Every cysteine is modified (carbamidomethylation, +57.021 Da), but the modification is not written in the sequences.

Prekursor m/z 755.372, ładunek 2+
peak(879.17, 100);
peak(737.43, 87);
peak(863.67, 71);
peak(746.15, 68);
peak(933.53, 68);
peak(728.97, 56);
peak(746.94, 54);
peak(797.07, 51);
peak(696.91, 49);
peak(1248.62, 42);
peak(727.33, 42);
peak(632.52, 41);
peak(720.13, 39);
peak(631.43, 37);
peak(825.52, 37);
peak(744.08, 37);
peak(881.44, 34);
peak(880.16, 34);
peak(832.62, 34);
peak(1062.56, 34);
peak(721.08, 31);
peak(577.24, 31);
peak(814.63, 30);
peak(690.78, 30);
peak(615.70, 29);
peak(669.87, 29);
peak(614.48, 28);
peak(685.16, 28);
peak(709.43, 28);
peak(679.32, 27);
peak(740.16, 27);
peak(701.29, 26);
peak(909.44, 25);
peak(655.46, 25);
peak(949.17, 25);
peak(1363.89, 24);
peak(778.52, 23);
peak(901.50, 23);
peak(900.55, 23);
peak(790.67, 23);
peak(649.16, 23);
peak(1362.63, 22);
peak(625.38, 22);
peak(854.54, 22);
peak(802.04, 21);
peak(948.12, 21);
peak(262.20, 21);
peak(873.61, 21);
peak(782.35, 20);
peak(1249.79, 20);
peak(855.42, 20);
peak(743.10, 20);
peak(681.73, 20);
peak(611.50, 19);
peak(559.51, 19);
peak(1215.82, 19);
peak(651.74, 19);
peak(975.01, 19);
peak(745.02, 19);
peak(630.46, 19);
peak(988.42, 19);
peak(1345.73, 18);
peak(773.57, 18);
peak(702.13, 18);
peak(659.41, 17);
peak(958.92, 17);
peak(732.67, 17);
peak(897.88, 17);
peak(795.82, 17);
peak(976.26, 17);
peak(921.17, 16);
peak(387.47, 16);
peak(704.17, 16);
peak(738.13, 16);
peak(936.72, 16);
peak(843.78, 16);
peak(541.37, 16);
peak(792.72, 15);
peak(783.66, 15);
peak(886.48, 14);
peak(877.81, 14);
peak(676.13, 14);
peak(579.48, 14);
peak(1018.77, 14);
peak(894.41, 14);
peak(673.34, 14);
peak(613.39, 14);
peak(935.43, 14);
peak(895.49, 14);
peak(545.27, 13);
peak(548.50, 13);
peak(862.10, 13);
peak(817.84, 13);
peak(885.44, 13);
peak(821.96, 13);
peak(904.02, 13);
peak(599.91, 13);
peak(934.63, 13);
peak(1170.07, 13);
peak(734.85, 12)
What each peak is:
ion	m/z
y4	545.27
y5	632.52
y7	832.62
y8	933.53
y9	1062.56
y10	1248.62
y11	1362.63
b2	262.20
b4	577.24
b11-H2O or y11-NH3	1345.73
prec-H2O 2+	746.15
y8 13C	934.63
y10 13C	1249.79
Peptide candidates:
1) FNWETEASWLVK | confident
Molecular formula: C72H100N16O20
Theoretical neutral mass: 1508.7300 Da
Backbone bonds with an ion: 7 of 11
Measured neutral mass: 1508.729 Da
Stretches of unproven order: E6-A7, W9-K12

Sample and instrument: Sample origin: Eubacterium limosum. enzyme=trypsin. MS used: Orbitrap Fusion. The fragment scans are low resolution (about ±0.5 m/z).